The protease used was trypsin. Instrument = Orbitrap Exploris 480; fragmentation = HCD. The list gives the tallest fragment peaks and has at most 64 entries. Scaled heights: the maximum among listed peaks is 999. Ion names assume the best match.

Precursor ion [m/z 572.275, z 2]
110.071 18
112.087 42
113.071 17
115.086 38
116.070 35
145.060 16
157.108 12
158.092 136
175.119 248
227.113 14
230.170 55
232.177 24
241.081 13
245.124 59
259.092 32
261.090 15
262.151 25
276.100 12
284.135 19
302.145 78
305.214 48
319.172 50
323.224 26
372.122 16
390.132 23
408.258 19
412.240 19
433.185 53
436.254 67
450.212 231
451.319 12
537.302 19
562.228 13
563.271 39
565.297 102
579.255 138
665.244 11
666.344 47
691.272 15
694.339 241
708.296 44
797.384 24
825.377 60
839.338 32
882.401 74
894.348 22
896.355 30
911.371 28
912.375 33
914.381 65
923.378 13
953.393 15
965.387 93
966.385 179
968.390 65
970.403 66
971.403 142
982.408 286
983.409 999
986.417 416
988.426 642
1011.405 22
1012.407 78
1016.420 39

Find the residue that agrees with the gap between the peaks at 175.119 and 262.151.
The gap amounts to 87.032; the matching residue is serine (S) at residue mass 87.032.

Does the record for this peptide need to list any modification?
The answer is yes: a TMTpro tag on the N-terminus.

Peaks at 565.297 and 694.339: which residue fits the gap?
Delta = 129.042; match: glutamate (E) (residue mass 129.043).

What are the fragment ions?
112.087  immonium R-NH3
157.108  y1-H2O
158.092  y1-NH3
175.119  y1
245.124  y2-NH3
262.151  y2
276.100  int. MGS
302.145  y3-NH3
305.214  whole tag
319.172  y3
372.122  int. EEM-H2O
390.132  int. EEM
408.258  a1
433.185  y4-NH3
436.254  b1
450.212  y4
537.302  a2
562.228  y5-NH3
563.271  precursor-H2O++
565.297  b2
579.255  y5
666.344  a3
691.272  y6-NH3
694.339  b3
708.296  y6
797.384  a4
825.377  b4
882.401  b5

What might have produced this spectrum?
#1 [TMTpro]-MEEMGSR (prob. 0.99)

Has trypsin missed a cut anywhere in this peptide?
Zero.